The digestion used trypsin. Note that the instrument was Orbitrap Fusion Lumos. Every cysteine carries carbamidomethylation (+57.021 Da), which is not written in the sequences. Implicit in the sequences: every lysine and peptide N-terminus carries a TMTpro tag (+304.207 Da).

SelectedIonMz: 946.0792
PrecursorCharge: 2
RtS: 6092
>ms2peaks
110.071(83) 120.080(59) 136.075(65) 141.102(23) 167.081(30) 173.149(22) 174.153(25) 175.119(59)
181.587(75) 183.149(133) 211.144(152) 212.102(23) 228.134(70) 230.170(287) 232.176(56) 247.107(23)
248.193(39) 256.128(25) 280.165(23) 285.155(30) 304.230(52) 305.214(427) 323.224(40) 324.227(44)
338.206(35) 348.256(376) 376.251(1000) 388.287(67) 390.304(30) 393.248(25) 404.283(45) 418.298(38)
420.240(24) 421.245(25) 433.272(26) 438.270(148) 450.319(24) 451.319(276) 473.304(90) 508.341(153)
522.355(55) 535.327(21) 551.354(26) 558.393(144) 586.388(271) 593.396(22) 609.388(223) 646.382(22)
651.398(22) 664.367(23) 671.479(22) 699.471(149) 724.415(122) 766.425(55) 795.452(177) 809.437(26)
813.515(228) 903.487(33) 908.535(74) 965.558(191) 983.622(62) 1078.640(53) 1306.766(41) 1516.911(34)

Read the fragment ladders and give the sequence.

Precursor record: m/z 946.0792 | charge 2+ | neutral mass 1890.144 Da.

Beginning at water plus a proton (19.018), read the y ions from the C-terminus:
y1 451.319: +432.301 = K(+304.21)
y2 508.341: +57.022 = G
y3 609.388: +101.047 = T
y4 724.415: +115.027 = D
y5 795.452: +71.037 = A
y6 908.535: +113.083 = L/I
y7 965.558: +57.023 = G
y8 1078.640: +113.082 = L/I
What is left from the last y ion to MH+: 812.51 = residues left unassigned

b series from the N-terminal end, starting value H+ (1.007):
b1 376.251: +375.244 = A with the terminal +304.21
b2 473.304: +97.053 = P
b3 586.388: +113.084 = L/I
b4 699.471: +113.083 = L/I
b5 813.515: +114.044 = N
b7 983.622: +170.107 = a gap (could be A + V, or G + L/I, in either order)

APIINIGIADTGK matches; calculated mass 1890.144 Da. Note that the steps do not separate L from I.

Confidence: 99%
Assignments: y1 = 451.319 | y2 = 508.341 | y3 = 609.388 | y4 = 724.415 | y5 = 795.452 | y6 = 908.535 | y7 = 965.558 | y8 = 1078.640 | b1 = 376.251 | b2 = 473.304 | b3 = 586.388 | b4 = 699.471 | b5 = 813.515 | b7 = 983.622 | a1 = 348.256 | a3 = 558.393 | a4 = 671.479 | internal-PI-CO = 183.149 | internal-PI = 211.144 | internal-IN = 228.134 | internal-NIG = 285.155 | internal-PII = 324.227 | internal-PIIN = 438.270 | internal-PIINI = 551.354 | whole tag = 305.214